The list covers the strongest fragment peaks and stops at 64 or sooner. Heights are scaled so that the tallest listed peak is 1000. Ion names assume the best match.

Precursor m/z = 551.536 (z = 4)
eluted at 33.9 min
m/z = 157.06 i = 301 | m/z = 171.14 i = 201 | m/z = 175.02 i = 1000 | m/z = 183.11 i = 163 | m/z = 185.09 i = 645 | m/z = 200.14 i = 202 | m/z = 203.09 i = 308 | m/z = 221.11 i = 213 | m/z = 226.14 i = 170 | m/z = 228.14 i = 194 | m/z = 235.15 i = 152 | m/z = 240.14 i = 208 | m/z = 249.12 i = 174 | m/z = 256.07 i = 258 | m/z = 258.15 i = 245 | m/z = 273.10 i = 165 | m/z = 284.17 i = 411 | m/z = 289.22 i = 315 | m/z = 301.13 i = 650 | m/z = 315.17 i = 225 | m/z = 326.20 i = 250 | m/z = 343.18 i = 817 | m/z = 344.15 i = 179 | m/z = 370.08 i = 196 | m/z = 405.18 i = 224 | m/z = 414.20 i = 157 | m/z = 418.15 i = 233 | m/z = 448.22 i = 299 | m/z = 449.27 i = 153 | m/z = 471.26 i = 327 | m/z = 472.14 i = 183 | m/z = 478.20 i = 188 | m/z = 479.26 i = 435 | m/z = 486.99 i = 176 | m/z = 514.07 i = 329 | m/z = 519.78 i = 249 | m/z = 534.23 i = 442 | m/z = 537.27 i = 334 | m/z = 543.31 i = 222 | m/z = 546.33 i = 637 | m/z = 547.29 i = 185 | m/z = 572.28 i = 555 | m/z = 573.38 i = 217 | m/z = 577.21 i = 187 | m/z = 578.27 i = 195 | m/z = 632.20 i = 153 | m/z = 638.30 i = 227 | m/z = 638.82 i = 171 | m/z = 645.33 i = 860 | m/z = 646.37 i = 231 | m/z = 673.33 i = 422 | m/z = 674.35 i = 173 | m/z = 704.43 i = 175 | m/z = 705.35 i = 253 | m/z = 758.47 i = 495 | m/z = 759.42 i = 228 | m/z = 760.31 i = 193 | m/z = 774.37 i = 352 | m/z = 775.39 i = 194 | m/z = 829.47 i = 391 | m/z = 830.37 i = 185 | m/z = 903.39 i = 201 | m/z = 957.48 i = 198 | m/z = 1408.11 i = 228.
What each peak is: y_1-H2O = 157.06, y_1 or a_2 = 175.02, b_2-H2O = 185.09, b_2 = 203.09, b_3-H2O = 256.07, y_2 = 289.22, y_3 = 418.15, y_8++ = 479.26, y_4 = 546.33, y_4 isotope = 547.29, y_5 = 645.33, y_5 isotope = 646.37, y_12++ = 704.43, y_6 = 758.47, y_6 isotope = 759.42, y_7 = 829.47, y_7 isotope = 830.37
Peptide: DSAQEAGHHVVDKAIVKENR 99%
Modified residues: none | Theoretical neutral mass: 2202.1141 Da | Matched intensity: 36% | Bond coverage: 9 of 19 | Protein's organism: Escherichia coli

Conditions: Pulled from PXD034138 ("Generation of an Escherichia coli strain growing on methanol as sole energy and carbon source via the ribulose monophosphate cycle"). The sample comes from Escherichia coli. Sample details: material: cells. The peptides come from proteins digested with trypsin. The data come from Orbitrap Fusion Lumos. Fragments were measured at unit resolution, so match them within 0.5 m/z.